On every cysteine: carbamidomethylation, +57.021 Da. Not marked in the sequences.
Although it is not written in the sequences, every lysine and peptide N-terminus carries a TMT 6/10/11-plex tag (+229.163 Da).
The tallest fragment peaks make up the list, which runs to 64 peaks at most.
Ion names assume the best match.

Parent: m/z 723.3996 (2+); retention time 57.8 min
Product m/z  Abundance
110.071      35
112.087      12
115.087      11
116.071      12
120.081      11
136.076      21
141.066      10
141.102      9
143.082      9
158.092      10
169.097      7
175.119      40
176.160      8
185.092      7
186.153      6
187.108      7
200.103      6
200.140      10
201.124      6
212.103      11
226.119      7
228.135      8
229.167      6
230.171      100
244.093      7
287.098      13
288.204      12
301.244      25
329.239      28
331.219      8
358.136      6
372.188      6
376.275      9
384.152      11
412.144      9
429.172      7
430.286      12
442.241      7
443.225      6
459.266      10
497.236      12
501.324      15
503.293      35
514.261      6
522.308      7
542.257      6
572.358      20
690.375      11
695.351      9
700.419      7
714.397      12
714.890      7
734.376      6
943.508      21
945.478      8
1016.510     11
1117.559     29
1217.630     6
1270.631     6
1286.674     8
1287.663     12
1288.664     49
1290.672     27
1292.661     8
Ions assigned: 175.119 (y1), 503.293 (y4), 945.478 (y8), 1016.510 (y9), 1117.559 (y10), 329.239 (b1), 430.286 (b2), 501.324 (b3), 572.358 (b4), 700.419 (b5), 943.508 (b7), 158.092 (y1-NH3), 301.244 (a1), 714.397 (precursor-H2O++), 714.890 (precursor-NH3++), 372.188 (int. TAAQ), 112.087 (immonium R-NH3), 230.171 (cleaved tag)
Best candidate: VTAAQQDLQSR
Estimated confidence: high
Competing matches: none found
Modified residues: only the fixed ones | Theoretical neutral mass: 1444.7837 Da | Error: +0.7 ppm | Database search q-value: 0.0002

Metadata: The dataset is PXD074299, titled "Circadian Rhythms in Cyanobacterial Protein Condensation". The sample material stems from Synechococcus elongatus PCC 7942 = FACHB-805. Sample conditions: strain: PCC 7942; time: dawn; extract: soluble supernatant fraction. enzyme=trypsin. Measured on Orbitrap Fusion Lumos (HCD).